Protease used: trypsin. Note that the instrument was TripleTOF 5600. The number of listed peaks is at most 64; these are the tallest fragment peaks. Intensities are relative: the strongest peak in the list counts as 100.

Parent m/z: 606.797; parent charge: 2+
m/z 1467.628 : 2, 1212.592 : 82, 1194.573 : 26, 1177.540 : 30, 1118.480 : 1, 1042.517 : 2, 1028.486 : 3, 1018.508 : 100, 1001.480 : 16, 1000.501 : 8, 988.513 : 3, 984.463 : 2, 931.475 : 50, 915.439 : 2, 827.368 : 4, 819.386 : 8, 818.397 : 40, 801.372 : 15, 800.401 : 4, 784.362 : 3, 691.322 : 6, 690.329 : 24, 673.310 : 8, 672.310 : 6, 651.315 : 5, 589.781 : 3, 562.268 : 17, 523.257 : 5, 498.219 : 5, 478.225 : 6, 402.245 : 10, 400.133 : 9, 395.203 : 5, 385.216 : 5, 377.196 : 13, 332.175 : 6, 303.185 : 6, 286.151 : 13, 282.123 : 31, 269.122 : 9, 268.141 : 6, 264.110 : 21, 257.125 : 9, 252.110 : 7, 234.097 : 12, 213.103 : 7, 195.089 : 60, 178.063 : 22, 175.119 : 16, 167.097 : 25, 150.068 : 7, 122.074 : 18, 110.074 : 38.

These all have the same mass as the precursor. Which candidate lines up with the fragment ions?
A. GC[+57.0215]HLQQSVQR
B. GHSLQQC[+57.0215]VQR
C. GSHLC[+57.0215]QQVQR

Chosen: B (GHSLQQC[+57.0215]VQR). b and y ions that find a matching peak: 2 for A, 12 for B and 6 for C.

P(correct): 0.99
Matched peaks:
immonium H: 110.074
y1: 175.119
b2: 195.089
int. QQ: 257.125
b3-H2O: 264.110
b3: 282.123
y2-NH3: 286.151
b4-H2O: 377.196
y3-NH3: 385.216
b4: 395.203
y3: 402.245
b5: 523.257
y4: 562.268
b6: 651.315
y5-NH3: 673.310
y5: 690.329
y6-NH3: 801.372
y6: 818.397
y7: 931.475
y8-H2O: 1000.501
y8-NH3: 1001.480
y8: 1018.508
precursor: 1212.592